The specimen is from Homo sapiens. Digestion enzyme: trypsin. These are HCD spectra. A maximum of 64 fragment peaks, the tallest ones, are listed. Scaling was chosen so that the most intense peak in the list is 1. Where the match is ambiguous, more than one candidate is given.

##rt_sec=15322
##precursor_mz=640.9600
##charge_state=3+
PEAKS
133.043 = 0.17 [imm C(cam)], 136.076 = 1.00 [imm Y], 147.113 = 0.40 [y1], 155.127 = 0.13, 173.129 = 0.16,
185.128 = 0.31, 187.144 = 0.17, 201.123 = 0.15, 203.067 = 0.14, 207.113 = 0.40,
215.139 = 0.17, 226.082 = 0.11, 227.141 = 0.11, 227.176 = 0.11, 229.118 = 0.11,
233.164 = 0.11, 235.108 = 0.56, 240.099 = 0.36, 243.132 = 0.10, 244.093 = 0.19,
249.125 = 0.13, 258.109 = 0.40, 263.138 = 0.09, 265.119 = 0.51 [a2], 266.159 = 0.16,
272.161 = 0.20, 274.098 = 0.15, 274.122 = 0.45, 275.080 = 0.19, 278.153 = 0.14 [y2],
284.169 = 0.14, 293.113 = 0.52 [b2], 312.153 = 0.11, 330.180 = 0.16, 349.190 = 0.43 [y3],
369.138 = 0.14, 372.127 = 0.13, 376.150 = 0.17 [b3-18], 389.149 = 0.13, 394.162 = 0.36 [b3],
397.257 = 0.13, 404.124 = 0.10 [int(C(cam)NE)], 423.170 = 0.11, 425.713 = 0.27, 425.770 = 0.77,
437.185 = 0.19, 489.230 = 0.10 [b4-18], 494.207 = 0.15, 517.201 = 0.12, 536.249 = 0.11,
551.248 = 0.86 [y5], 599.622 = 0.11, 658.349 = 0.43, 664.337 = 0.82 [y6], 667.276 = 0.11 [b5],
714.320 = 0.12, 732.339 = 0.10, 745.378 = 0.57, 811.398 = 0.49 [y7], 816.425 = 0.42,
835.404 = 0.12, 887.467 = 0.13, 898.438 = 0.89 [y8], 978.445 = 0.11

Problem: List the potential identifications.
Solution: YETLC(cam)NELSFLSDAMK
ID confidence: firm
Close rivals: none

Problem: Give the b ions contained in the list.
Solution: b2, b3 and b5.

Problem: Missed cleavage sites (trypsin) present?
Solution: Zero missed sites.